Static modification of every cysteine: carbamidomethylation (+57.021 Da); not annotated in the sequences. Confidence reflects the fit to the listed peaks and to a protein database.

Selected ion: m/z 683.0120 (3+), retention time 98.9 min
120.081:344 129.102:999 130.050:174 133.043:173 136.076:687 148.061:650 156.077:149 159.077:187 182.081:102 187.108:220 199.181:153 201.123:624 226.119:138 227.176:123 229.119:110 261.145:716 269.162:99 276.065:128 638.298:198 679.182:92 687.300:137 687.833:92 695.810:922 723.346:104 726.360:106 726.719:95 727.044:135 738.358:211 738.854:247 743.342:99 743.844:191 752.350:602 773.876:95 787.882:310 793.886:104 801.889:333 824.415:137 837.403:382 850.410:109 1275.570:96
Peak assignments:
| m/z | ion |
|---|---|
| 130.050 | y1-H2O |
| 133.043 | C(cam) immonium |
| 148.061 | y1 |
| 199.181 | int LL-CO |
| 201.123 | a2 |
| 227.176 | int LL |
| 229.119 | b2 |
| 261.145 | y2 |
| 276.065 | int DC |
| 638.298 | b10(2+) |
| 687.300 | b11-NH3(2+) |
| 695.810 | b11(2+) |
| 743.342 | b12-H2O(2+) |
| 743.844 | b12-NH3(2+) |
| 752.350 | b12(2+) |
| 801.889 | b13(2+) |
| 837.403 | b14(2+) |
| 1275.570 | b10 |
Peptide: DIKNKICQDCDLVALLE
Chance of being right: 99%
Other contenders: none
Modifications: only the fixed ones
Chemical formula: C86H147N23O30S2
Calculated mass: 2046.0126 Da
Matched intensity: 55%
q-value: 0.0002
Order taken from the database: D1-I2, K3-C10

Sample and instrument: The sample was digested using Asp-N. Fragmentation was carried out by HCD, with Orbitrap Exploris 480 as the instrument.